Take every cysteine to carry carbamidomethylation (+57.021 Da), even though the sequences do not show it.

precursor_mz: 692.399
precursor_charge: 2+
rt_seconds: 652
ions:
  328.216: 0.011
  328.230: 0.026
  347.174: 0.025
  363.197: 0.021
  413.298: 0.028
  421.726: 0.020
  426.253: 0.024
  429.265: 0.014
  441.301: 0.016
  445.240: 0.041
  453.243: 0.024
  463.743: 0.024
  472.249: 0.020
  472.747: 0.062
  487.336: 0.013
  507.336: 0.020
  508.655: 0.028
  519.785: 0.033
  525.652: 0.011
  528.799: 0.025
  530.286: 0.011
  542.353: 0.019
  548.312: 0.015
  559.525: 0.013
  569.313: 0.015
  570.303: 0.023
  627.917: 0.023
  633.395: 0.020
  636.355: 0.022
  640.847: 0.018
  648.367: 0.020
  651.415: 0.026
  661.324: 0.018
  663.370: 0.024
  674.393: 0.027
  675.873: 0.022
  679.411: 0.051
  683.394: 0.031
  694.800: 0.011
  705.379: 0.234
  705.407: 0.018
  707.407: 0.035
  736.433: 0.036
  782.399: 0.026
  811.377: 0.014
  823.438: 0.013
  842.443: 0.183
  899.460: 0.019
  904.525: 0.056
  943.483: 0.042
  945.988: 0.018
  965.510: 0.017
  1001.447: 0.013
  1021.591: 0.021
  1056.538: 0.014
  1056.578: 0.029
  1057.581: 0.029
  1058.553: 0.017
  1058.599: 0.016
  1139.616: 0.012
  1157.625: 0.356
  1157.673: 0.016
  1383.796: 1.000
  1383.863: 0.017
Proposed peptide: ILTLTHGSVVSTR
Confidence in the match: near certain
Modifications: none
Monoisotopic mass: 1382.7882 Da
Matched intensity: 76%
Backbone bonds with an ion: 7 of 12
Protein: Fatty acid-binding protein, heart (Fabp3, P11404)
Protein positions: 115-127
Taxon: Mus musculus
Measured neutral mass: 1382.783 Da
Cleavage: one end was not made by the enzyme
Stretches of unproven order: S8-V10, S11-R13
Labelled peaks:
363.197 y3
648.367 y6
705.379 y7
842.443 y8
421.726 y8^2+
943.483 y9
472.249 y9^2+
1056.578 y10
528.799 y10^2+
1157.625 y11
441.301 b4
542.353 b5
679.411 b6
736.433 b7
1021.591 b10
445.240 y4-17
463.743 y9-17^2+
519.785 y10-18^2+
1139.616 y11-18
570.303 y11-18^2+
904.525 b9-18
651.415 a6
683.394 prec-18^2+
1383.796 prec
453.243 int TLTH
1057.581 y10 isotope

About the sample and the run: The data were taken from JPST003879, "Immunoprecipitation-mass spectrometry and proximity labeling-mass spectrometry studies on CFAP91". Source organism: Mus musculus. Experimental condition: method: nanoLC-MS/MS, timsTOF Pro. Cleaved with trypsin.